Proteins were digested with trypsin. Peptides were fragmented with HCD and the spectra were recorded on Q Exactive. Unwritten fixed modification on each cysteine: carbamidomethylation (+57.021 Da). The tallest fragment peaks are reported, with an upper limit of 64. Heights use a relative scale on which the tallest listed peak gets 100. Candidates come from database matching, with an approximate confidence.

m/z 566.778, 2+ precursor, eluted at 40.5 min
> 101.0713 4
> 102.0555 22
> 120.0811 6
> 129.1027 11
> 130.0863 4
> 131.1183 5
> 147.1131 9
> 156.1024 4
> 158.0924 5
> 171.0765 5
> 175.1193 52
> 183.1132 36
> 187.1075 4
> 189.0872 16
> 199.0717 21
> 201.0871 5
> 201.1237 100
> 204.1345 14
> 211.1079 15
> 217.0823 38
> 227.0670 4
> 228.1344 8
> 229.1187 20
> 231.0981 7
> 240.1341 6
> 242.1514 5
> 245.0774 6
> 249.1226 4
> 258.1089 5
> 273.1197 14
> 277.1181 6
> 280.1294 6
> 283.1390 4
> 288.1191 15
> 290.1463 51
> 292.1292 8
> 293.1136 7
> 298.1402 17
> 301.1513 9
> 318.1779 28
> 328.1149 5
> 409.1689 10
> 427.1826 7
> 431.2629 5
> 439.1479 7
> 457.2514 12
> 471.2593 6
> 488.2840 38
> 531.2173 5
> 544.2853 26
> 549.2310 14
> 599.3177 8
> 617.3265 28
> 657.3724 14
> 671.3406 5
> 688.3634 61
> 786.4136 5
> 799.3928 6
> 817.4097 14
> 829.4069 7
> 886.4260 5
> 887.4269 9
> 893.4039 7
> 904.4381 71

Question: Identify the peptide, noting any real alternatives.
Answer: EVSEAEGLNGK
Chance of being right: 99%

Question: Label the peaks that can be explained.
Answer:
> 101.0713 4 ?
> 102.0555 22 a1
> 120.0811 6 ?
> 129.1027 11 y1-H2O
> 130.0863 4 y1-NH3
> 131.1183 5 ?
> 147.1131 9 y1
> 156.1024 4 ?
> 158.0924 5 ?
> 171.0765 5 ?
> 175.1193 52 ?
> 183.1132 36 ?
> 187.1075 4 y2-NH3
> 189.0872 16 int(SE-CO)
> 199.0717 21 int(SE-H2O)
> 201.0871 5 int(EA)
> 201.1237 100 a2
> 204.1345 14 y2
> 211.1079 15 b2-H2O
> 217.0823 38 int(SE)
> 227.0670 4 ?
> 228.1344 8 int(LN)
> 229.1187 20 b2
> 231.0981 7 ?
> 240.1341 6 ?
> 242.1514 5 ?
> 245.0774 6 ?
> 249.1226 4 ?
> 258.1089 5 int(AEG)
> 273.1197 14 ?
> 277.1181 6 ?
> 280.1294 6 ?
> 283.1390 4 ?
> 288.1191 15 int(SEA)
> 290.1463 51 ?
> 292.1292 8 ?
> 293.1136 7 ?
> 298.1402 17 b3-H2O
> 301.1513 9 y3-NH3
> 318.1779 28 y3
> 328.1149 5 ?
> 409.1689 10 ?
> 427.1826 7 b4-H2O
> 431.2629 5 y4
> 439.1479 7 ?
> 457.2514 12 ?
> 471.2593 6 y5-NH3
> 488.2840 38 y5
> 531.2173 5 ?
> 544.2853 26 ?
> 549.2310 14 ?
> 599.3177 8 y6-H2O
> 617.3265 28 y6
> 657.3724 14 ?
> 671.3406 5 y7-NH3
> 688.3634 61 y7
> 786.4136 5 ?
> 799.3928 6 y8-H2O
> 817.4097 14 y8
> 829.4069 7 ?
> 886.4260 5 y9-H2O
> 887.4269 9 ?
> 893.4039 7 ?
> 904.4381 71 y9
Another precursor seems to contribute: EDTELSGPQR, charge 2, m/z 566.27; its peaks: y1 175.1193, b2 245.0774, y4 457.2514, y5 544.2853, y6 657.3724, y7 786.4136